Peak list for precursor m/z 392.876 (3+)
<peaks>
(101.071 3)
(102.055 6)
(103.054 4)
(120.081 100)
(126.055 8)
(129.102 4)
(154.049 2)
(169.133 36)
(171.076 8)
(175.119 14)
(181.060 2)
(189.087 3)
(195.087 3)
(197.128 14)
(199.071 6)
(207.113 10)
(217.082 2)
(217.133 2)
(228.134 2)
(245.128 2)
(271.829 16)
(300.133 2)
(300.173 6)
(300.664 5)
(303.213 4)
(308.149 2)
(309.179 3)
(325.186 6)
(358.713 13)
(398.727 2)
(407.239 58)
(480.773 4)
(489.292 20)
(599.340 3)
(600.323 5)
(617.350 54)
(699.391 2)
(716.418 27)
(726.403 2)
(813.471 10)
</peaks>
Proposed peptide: ESFPVQWKR
Chance of being right: 0.99
Modifications: none
Chemical formula: C55H81N15O14
Explained intensity: 89%
Bond coverage: 7 of 8
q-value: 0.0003
Organism: Homo sapiens
Residues whose order the peaks leave open: E1-S2
Peaks accounted for: 120.081 imm(F), 407.239 y(6) 2+, 617.350 y(4), 169.133 internal PV-CO, 716.418 y(5), 489.292 y(3), 271.829 y(6) 3+, 175.119 y(1), 197.128 internal PV, 358.713 y(5) 2+, 813.471 y(6), 102.055 a(1), 199.071 b(2)-H2O, 325.186 internal PVQ, 600.323 y(4)-NH3, 300.664 y(4)-NH3 2+, 303.213 y(2), 480.773 y(7) 2+, 189.087 a(2), 309.179 y(4) 2+, 599.340 y(4)-H2O, 101.071 imm(Q), 228.134 internal VQ, 699.391 y(5)-NH3, 398.727 y(6)-NH3 2+, 245.128 internal FP, 217.082 b(2), 217.133 internal FP-CO

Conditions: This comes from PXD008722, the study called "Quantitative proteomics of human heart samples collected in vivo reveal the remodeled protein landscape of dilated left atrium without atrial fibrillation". The biological material was derived from Homo sapiens. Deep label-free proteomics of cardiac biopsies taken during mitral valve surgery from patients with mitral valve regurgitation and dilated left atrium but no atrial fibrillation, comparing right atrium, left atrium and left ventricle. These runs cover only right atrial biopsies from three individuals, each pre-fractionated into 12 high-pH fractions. Conditions of this sample: material: right atrium biopsy; clinical group: mitral valve regurgitation; fraction: 8. Digestion of the proteins employed trypsin. Instrument: Q Exactive (fragmentation by HCD).